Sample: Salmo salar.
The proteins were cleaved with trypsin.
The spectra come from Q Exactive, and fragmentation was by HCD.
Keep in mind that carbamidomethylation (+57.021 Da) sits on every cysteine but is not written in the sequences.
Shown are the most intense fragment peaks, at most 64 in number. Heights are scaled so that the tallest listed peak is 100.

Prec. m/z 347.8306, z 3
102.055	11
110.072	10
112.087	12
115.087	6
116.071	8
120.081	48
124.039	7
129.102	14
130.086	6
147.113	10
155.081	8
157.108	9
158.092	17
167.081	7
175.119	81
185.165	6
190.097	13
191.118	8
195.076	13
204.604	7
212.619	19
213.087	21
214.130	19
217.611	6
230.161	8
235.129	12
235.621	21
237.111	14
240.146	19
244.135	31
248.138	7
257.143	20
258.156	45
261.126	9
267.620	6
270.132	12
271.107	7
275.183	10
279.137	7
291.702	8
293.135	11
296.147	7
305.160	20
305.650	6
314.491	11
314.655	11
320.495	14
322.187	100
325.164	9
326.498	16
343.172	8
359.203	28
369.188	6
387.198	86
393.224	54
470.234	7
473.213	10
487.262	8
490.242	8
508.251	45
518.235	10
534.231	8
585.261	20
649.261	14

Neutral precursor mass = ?
The neutral mass is 1040.470 Da, from (m/z − 1.00728) × 3.

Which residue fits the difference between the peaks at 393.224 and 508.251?
The match is aspartate (D): gap 115.027, residue mass 115.027.

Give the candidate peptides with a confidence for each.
{"RTEM[Oxidation]DAFR": "99%"}

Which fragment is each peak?
ion	m/z
immonium E	102.055
immonium R-NH3	112.087
immonium F	120.081
y1-H2O	157.108
y1-NH3	158.092
y1	175.119
a2	230.161
b2-H2O	240.146
b2	258.156
b4 2+	267.620
y2-NH3	305.160
y2	322.187
precursor-CH4SO 3+	326.498
a3	359.203
b3-H2O	369.188
b3	387.198
y3	393.224
b4-CH4SO	470.234
y4-H2O	490.242
y4	508.251
b4	534.231
b5-CH4SO	585.261
b5	649.261